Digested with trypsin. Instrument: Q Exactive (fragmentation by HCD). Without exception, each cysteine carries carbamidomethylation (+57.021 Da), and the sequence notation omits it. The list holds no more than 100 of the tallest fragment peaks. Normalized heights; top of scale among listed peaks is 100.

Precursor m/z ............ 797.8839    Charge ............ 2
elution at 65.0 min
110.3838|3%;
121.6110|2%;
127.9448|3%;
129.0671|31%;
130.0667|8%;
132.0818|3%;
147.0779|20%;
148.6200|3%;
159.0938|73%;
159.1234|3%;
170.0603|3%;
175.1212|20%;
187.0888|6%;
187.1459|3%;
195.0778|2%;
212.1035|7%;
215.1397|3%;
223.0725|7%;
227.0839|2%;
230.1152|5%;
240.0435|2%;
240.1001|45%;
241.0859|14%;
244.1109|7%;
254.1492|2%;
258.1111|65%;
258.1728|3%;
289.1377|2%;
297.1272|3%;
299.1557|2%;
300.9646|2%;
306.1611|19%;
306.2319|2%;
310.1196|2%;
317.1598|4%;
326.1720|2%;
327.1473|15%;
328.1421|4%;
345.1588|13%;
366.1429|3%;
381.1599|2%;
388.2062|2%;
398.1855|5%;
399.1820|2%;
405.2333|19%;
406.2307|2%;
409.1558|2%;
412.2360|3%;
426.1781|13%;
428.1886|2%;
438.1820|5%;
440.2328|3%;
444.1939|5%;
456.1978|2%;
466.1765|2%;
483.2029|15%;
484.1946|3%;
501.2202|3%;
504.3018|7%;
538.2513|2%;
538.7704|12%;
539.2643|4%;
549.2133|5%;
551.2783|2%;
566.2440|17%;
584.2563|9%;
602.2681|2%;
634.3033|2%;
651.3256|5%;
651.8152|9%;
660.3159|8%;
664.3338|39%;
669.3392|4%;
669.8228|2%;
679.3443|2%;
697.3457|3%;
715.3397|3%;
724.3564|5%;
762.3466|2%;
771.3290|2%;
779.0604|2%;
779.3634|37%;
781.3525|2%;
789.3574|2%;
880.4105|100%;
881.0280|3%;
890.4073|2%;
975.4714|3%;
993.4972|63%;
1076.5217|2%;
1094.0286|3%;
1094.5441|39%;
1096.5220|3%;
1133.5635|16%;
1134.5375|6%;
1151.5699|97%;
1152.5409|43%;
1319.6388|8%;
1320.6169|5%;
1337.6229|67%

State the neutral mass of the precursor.
Mass (neutral) 1593.753 Da, computed as (m/z − 1.00728) × 2.

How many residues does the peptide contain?
It has 13 residues.

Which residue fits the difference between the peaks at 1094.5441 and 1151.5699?
gap=57.0258; residue=glycine (G); residue mass=57.0215

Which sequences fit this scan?
EQWGTLTDCVVMR
Estimated confidence: 99%

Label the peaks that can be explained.
175.1212 = y1 | 306.1611 = y2 | 405.2333 = y3 | 504.3018 = y4 | 664.3338 = y5 | 779.3634 = y6 | 880.4105 = y7 | 993.4972 = y8 | 1094.5441 = y9 | 1151.5699 = y10 | 258.1111 = b2 | 444.1939 = b3 | 501.2202 = b4 | 602.2681 = b5 | 715.3397 = b6 | 289.1377 = y2-NH3 | 388.2062 = y3-NH3 | 1076.5217 = y9-H2O | 538.7704 = y9-H2O(2+) | 539.2643 = y9-NH3(2+) | 1133.5635 = y10-H2O | 1134.5375 = y10-NH3 | 1319.6388 = y11-H2O | 1320.6169 = y11-NH3 | 660.3159 = y11-H2O(2+) | 724.3564 = y12-H2O(2+) | 240.1001 = b2-H2O | 241.0859 = b2-NH3 | 426.1781 = b3-H2O | 483.2029 = b4-H2O | 484.1946 = b4-NH3 | 584.2563 = b5-H2O | 697.3457 = b6-H2O | 230.1152 = a2 | 789.3574 = parent-NH3(2+) | 187.1459 = internal TL-CO | 215.1397 = internal TL | 244.1109 = internal WG | 327.1473 = internal WGT-H2O | 345.1588 = internal WGT | 159.0938 = W immonium